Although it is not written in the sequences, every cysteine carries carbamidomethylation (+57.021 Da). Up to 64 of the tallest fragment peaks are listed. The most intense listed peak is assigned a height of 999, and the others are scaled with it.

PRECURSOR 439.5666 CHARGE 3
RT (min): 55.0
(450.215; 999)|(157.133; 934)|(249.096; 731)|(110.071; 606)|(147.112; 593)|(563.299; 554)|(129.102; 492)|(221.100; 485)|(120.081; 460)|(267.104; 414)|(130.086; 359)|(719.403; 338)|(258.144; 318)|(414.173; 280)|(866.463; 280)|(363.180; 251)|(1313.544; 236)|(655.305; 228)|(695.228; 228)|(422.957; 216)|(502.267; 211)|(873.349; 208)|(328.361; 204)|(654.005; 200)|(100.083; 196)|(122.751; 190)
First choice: ALEHFGVLSSEK
Assignment confidence: 99%
Molecular formula: C59H93N15O19
Monoisotopic mass: 1315.6772 Da
Backbone bonds with an ion: 6 of 11
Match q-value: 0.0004
Protein match: Cof family protein (SP_1997, A0A0H2URU0)
Location: 272-283
Organism: Streptococcus pneumoniae
Observed mass: 1315.678 Da
Residues the ladder does not order: A1-E3, G6-V7, S9-E11
Peaks accounted for: {"H immonium": 110.071, "F immonium": 120.081, "y1-H2O": 129.102, "y1-NH3": 130.086, "y1": 147.112, "a2": 157.133, "y2-H2O": 258.144, "y4": 450.215, "y9++": 502.267, "y5": 563.299, "y7": 719.403, "y8": 866.463}

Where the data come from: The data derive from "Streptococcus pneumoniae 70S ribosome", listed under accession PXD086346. Species sampled: Streptococcus pneumoniae TIGR4. Recorded for this sample: strain: TIGR4; material: purified 70S ribosome; extract: in-gel trypsin digest, three gel slices. The proteins underwent trypsin digestion. Spectrometer: Q Exactive HF.